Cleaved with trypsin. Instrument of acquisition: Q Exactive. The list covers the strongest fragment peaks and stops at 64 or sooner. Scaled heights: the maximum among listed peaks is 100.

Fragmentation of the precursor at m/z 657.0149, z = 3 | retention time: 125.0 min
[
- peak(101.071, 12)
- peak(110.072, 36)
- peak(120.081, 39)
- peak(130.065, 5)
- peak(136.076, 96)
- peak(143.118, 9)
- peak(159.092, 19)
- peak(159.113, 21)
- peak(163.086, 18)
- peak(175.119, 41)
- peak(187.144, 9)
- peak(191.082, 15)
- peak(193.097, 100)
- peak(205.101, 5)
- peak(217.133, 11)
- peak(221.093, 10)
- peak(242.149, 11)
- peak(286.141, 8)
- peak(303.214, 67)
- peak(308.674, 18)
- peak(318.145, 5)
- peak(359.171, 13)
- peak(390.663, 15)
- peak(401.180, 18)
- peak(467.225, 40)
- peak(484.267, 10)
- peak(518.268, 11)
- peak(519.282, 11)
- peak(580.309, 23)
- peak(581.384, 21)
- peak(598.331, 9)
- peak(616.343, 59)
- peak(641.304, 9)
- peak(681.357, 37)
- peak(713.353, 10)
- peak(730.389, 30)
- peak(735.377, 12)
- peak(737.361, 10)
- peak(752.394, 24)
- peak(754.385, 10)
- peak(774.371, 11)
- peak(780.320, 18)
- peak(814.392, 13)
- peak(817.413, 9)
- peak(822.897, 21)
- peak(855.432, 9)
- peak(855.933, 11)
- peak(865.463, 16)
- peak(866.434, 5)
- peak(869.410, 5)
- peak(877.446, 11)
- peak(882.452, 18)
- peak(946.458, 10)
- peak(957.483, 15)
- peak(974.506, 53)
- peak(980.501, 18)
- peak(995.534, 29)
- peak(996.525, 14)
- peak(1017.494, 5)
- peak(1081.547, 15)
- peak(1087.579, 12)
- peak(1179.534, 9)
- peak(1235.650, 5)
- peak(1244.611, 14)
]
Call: AGIQEVHFLPFNPTDKR (99%)
PTMs: none
Elemental formula: C90H137N25O25
Share of listed intensity explained: 43%
Bonds covered: 11 of 16
Order not shown by the fragments: A1-I3, Q4-V6, T14-D15
Peak labels:
[
- peak(101.071, 12) (a2)
- peak(110.072, 36) (immonium H)
- peak(120.081, 39) (immonium F)
- peak(130.065, 5) (unknown)
- peak(136.076, 96) (unknown)
- peak(143.118, 9) (unknown)
- peak(159.092, 19) (unknown)
- peak(159.113, 21) (unknown)
- peak(163.086, 18) (unknown)
- peak(175.119, 41) (y1)
- peak(187.144, 9) (unknown)
- peak(191.082, 15) (unknown)
- peak(193.097, 100) (unknown)
- peak(205.101, 5) (unknown)
- peak(217.133, 11) (unknown)
- peak(221.093, 10) (unknown)
- peak(242.149, 11) (b3)
- peak(286.141, 8) (unknown)
- peak(303.214, 67) (y2)
- peak(308.674, 18) (y5^2)
- peak(318.145, 5) (unknown)
- peak(359.171, 13) (internal PFN)
- peak(390.663, 15) (unknown)
- peak(401.180, 18) (unknown)
- peak(467.225, 40) (unknown)
- peak(484.267, 10) (unknown)
- peak(518.268, 11) (unknown)
- peak(519.282, 11) (y4)
- peak(580.309, 23) (b6-H2O)
- peak(581.384, 21) (unknown)
- peak(598.331, 9) (b6)
- peak(616.343, 59) (y5)
- peak(641.304, 9) (unknown)
- peak(681.357, 37) (unknown)
- peak(713.353, 10) (y6-NH3)
- peak(730.389, 30) (y6)
- peak(735.377, 12) (b7)
- peak(737.361, 10) (unknown)
- peak(752.394, 24) (unknown)
- peak(754.385, 10) (unknown)
- peak(774.371, 11) (unknown)
- peak(780.320, 18) (unknown)
- peak(814.392, 13) (unknown)
- peak(817.413, 9) (unknown)
- peak(822.897, 21) (unknown)
- peak(855.432, 9) (y14-H2O^2)
- peak(855.933, 11) (y14-NH3^2)
- peak(865.463, 16) (unknown)
- peak(866.434, 5) (unknown)
- peak(869.410, 5) (unknown)
- peak(877.446, 11) (y7)
- peak(882.452, 18) (b8)
- peak(946.458, 10) (unknown)
- peak(957.483, 15) (y8-NH3)
- peak(974.506, 53) (y8)
- peak(980.501, 18) (unknown)
- peak(995.534, 29) (b9)
- peak(996.525, 14) (unknown)
- peak(1017.494, 5) (unknown)
- peak(1081.547, 15) (unknown)
- peak(1087.579, 12) (y9)
- peak(1179.534, 9) (unknown)
- peak(1235.650, 5) (unknown)
- peak(1244.611, 14) (unknown)
]